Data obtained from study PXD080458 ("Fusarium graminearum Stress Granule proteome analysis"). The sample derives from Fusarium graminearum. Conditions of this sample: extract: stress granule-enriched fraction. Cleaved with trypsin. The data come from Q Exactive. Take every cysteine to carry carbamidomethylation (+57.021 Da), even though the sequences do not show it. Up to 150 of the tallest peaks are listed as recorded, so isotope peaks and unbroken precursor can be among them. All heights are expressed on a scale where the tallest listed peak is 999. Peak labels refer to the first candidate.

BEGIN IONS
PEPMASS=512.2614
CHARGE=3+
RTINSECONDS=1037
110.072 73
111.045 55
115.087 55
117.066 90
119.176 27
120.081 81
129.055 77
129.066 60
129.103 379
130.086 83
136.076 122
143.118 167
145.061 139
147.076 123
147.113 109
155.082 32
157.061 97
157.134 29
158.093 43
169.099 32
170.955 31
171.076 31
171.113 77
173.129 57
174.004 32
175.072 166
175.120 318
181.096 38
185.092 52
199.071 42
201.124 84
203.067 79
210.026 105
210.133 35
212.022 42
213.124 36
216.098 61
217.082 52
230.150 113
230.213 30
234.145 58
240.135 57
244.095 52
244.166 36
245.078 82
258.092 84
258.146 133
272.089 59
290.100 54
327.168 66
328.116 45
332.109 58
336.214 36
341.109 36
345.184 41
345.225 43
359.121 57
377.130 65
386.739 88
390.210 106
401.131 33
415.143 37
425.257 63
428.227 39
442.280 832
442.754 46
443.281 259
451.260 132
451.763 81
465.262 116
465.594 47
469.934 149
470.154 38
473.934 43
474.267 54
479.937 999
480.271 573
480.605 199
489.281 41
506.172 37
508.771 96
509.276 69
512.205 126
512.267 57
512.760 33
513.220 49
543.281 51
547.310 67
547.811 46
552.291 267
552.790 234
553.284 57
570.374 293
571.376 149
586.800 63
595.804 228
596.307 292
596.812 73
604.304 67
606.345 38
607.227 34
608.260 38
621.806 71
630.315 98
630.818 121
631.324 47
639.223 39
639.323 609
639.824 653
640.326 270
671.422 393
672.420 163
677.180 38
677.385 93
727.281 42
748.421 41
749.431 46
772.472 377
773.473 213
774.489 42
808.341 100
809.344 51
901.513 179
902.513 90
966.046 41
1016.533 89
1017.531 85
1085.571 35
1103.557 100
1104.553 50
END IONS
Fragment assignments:
175.120	y1+ +R
345.225	y3+ +AV
442.280	y4+ +P
570.374	y5+ +K
671.422	y6+ +T
336.214	y6++
772.472	y7+ +T
386.739	y7++
901.513	y8+ +E
451.260	y8++
1016.533	y9+ +D
508.771	y9++
552.291	y10++ +S
595.804	y11++ +S
639.323	y12++ +S
145.061	b2+ +SG
258.146	b3+ +I
158.093	y1-NH3+
425.257	y4-NH3+
1085.571	y10-H2O+
543.281	y10-H2O++
586.800	y11-H2O++
630.315	y12-H2O++
240.135	b3-H2O+
327.168	b4-H2O+
117.066	a2+
230.150	a3+
512.267	prec+++
143.118	int. GI-CO
147.076	int. SS-CO
157.061	int. SS-H2O
169.099	int. PA
171.113	int. GI
173.129	int. IS-CO
175.072	int. SS
201.124	int. IS
203.067	int. SD
217.082	int. DE-CO
245.078	int. DE
272.089	int. SSD-H2O
290.100	int. SSD
332.109	int. SDE
377.130	int. SSSD
443.281	y4+ isotope
451.763	y8++ isotope
509.276	y9++ isotope
552.790	y10++ isotope
571.376	y5+ isotope
596.307	y11++ isotope
596.812	y11++ 2nd isotope
630.818	y12-H2O++ isotope
631.324	y12-H2O++ 2nd isotope
639.824	y12++ isotope
640.326	y12++ 2nd isotope
672.420	y6+ isotope
773.473	y7+ isotope
902.513	y8+ isotope
1017.531	y9+ isotope
Plausible peptides:
  SGISSSDETTKPAVR - 0.99
Calculated mass: 1533.7635 Da
Precursor mass error: -0.7 ppm
Bond coverage: 12 of 14
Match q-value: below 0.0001
Precursor neutral mass: 1533.762 Da